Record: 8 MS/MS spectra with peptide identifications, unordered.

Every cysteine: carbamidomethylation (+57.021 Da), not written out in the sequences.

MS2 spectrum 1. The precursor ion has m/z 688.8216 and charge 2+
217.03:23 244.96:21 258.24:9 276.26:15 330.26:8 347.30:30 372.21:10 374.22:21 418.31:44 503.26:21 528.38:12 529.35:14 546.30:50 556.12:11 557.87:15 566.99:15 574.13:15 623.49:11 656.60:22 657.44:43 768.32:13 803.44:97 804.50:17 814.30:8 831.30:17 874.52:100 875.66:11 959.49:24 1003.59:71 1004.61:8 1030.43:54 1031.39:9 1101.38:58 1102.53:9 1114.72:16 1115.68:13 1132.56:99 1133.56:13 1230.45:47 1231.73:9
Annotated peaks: {"217.03": "a2", "244.96": "b2", "258.24": "y2-H2O", "276.26": "y2", "330.26": "y3-NH3", "347.30": "y3", "374.22": "b3", "418.31": "y4", "503.26": "b4", "528.38": "y5-H2O", "529.35": "y5-NH3", "546.30": "y5", "556.12": "b5-H2O", "557.87": "y10-H2O²⁺", "566.99": "y10²⁺", "574.13": "b5", "623.49": "y11²⁺", "803.44": "y7", "804.50": "y7+i", "814.30": "b7-NH3", "831.30": "b7", "874.52": "y8", "875.66": "y8+i", "959.49": "b8", "1003.59": "y9", "1004.61": "y9+i", "1030.43": "b9", "1031.39": "b9+i", "1101.38": "b10", "1102.53": "b10+i", "1132.56": "y10", "1133.56": "y10+i", "1230.45": "b11"}
Top candidate: MLEEAEQQAAEK (very strong, 99%)
Protein: Putative endonuclease MutS2 (mutSB, P94545)
Protein positions: 568-579

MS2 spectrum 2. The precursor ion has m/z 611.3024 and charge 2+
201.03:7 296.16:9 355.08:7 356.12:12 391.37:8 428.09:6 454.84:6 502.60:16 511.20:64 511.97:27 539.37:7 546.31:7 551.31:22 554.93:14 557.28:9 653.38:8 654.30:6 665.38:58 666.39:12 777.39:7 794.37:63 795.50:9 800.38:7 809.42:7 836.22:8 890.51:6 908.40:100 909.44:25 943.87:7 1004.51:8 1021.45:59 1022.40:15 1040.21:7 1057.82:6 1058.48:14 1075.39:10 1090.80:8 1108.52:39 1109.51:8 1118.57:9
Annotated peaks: {"201.03": "b2", "296.16": "b3-H2O", "391.37": "y3", "454.84": "y7²⁺", "511.20": "y8²⁺", "539.37": "b5-H2O", "551.31": "y4", "554.93": "y9²⁺", "557.28": "b5", "653.38": "b6-H2O", "665.38": "y5", "666.39": "y5+i", "777.39": "y6-NH3", "794.37": "y6", "795.50": "y6+i", "890.51": "y7-H2O", "908.40": "y7", "909.44": "y7+i", "1004.51": "y8-NH3", "1021.45": "y8", "1022.40": "y8+i", "1058.48": "b9-NH3", "1075.39": "b9", "1108.52": "y9", "1109.51": "y9+i"}
Top candidate: ISLNENCMLK (very strong, 99%)
Protein: Chemotaxis protein CheA (cheA, P29072)
Protein positions: 170-179

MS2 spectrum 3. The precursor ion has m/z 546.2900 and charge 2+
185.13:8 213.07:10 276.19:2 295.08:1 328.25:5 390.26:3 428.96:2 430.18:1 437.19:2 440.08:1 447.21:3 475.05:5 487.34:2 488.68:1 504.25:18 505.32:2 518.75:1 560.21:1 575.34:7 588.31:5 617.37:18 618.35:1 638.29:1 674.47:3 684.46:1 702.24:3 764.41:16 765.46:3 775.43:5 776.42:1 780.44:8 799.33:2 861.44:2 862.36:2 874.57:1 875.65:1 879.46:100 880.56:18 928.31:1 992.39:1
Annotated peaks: {"185.13": "a2", "213.07": "b2", "276.19": "y2", "328.25": "b3", "390.26": "y3", "447.21": "a4", "487.34": "y4-NH3", "504.25": "y4", "505.32": "y4+i", "588.31": "b5", "617.37": "y5", "618.35": "y5+i", "674.47": "a6", "764.41": "y6", "765.46": "y6+i", "862.36": "y7-NH3", "879.46": "y7", "880.56": "y7+i"}
Top candidate: VIDFINNEK (very strong, 99%)
Protein: Lon protease 1 (lon1, P37945)
Protein positions: 194-202

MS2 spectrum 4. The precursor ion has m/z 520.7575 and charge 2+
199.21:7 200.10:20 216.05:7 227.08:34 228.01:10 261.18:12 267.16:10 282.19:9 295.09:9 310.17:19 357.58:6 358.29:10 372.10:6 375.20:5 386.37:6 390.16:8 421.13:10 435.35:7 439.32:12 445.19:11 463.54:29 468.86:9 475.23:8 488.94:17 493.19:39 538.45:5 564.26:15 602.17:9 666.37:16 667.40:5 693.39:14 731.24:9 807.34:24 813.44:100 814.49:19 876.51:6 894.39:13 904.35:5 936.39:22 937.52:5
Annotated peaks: {"200.10": "a2", "310.17": "y2", "358.29": "b3-NH3", "375.20": "b3", "421.13": "y3-H2O", "439.32": "y3", "475.23": "a4", "538.45": "y4", "602.17": "b5", "666.37": "y5", "667.40": "y5+i", "731.24": "b6", "813.44": "y6", "814.49": "y6+i", "876.51": "b7-H2O", "894.39": "b7"}
Top candidate: NIM[Oxidation]QVEYK (very strong, 99%)
Protein: Carboxy-terminal processing protease CtpA (ctpA, O34666)
Protein positions: 261-268

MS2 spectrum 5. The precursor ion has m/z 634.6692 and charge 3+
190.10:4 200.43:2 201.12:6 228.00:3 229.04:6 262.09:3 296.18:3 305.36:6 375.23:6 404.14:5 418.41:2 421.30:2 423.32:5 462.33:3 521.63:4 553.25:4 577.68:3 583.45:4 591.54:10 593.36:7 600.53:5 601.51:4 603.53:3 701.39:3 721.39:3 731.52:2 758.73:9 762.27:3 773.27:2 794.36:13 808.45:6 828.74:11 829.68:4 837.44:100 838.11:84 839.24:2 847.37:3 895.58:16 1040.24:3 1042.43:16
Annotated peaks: {"201.12": "a2", "229.04": "b2", "701.39": "y14²⁺", "731.52": "y7", "758.73": "y15²⁺", "794.36": "y16²⁺", "828.74": "y17-H2O²⁺", "837.44": "y17²⁺"}
Top candidate: DISANTAAIADKGQLAQSK (strong, 90%)
Protein: Methyl-accepting chemotaxis protein TlpC (tlpC, P39209)
Protein positions: 325-343

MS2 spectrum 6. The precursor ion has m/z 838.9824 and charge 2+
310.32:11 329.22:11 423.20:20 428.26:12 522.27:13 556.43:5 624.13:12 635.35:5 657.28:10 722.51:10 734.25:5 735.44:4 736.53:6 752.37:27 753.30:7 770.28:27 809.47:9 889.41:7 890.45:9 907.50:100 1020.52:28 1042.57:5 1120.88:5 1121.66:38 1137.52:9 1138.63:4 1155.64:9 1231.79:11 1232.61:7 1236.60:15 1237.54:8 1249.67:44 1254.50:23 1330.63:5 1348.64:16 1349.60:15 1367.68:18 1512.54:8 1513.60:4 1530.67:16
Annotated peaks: {"310.32": "y2", "329.22": "b3", "423.20": "y3", "428.26": "b4", "522.27": "y4", "556.43": "b5", "635.35": "y5", "657.28": "b6", "722.51": "y13-H2O²⁺", "736.53": "y6", "752.37": "b7-H2O", "770.28": "b7", "809.47": "b8-H2O", "889.41": "y8-H2O", "890.45": "y8-NH3", "907.50": "y8", "1020.52": "y9", "1042.57": "b10", "1121.66": "y10", "1137.52": "b11-H2O", "1155.64": "b11", "1231.79": "y11-H2O", "1236.60": "b12-H2O", "1237.54": "b12-H2O+i", "1249.67": "y11", "1254.50": "b12", "1330.63": "y12-H2O", "1348.64": "y12", "1349.60": "y12+i", "1367.68": "b13", "1530.67": "b14"}
Top candidate: SQLVQTIGNTIVLYK (very strong, 99%)
Protein: Probable RNA-binding protein YqeI (yqeI, P54454)
Protein positions: 71-85

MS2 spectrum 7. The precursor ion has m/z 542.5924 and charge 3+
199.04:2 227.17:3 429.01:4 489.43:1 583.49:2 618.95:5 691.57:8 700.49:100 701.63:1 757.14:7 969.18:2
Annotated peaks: {"227.17": "b2", "583.49": "y10²⁺", "618.95": "y11²⁺", "691.57": "y12-H2O²⁺", "700.49": "y12²⁺", "757.14": "y13²⁺"}
Top candidate: ILYAMHTDGNTFDK (strong, 90%)
Protein: DNA topoisomerase 4 subunit A (parC, Q45066)
Protein positions: 47-60

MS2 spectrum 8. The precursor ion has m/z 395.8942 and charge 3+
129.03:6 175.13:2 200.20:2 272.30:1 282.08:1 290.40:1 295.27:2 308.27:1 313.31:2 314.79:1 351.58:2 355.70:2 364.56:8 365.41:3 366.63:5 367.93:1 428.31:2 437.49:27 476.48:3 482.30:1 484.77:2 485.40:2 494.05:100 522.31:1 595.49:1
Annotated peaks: {"200.20": "b2", "437.49": "y8²⁺", "494.05": "y9²⁺"}
Top candidate: AKLSGTAERPR (very strong, 99%)
Protein: Large ribosomal subunit protein uL18 (rplR, P46899)
Protein positions: 20-30

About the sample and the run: The origin of the sample is Bacillus subtilis subsp. subtilis str. 168. The peptides result from digestion with trypsin. Note that the instrument was Q Exactive Plus. The fragment scans are low resolution (about ±0.5 m/z).